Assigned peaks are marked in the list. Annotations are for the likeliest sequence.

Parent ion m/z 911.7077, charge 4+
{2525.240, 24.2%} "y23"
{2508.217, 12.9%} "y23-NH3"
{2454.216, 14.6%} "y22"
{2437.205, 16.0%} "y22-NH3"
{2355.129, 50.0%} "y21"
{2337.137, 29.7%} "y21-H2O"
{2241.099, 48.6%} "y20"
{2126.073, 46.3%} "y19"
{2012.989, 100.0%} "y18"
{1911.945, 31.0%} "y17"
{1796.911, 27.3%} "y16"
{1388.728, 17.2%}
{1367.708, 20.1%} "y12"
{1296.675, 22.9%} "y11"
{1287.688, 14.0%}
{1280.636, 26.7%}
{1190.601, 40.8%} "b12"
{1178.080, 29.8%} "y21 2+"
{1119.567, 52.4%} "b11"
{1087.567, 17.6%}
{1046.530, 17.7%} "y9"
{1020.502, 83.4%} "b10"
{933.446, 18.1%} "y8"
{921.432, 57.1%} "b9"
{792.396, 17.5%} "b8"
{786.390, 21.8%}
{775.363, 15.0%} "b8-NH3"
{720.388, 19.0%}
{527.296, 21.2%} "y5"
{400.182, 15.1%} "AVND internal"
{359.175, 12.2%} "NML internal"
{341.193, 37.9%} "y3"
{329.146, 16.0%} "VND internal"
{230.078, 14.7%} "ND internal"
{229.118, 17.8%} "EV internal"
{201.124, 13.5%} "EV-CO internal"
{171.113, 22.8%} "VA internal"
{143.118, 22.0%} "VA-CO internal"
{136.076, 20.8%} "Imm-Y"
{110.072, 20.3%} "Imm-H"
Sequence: AALN[Ammonia-loss]NPEVEVVAVNDLTDANMLAHLLQYDSVHGK (0.35); or AALNN[Ammonia-loss]PEVEVVAVNDLTDANMLAHLLQYDSVHGK (0.35)
Precursor neutral mass: 3642.802 Da

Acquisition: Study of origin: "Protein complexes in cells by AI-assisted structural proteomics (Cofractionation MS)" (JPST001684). organism=Bacillus subtilis subsp. subtilis str. 168. Conditions of this sample: strain: 168. Proteins were cut into peptides with trypsin. Data acquired on Q Exactive.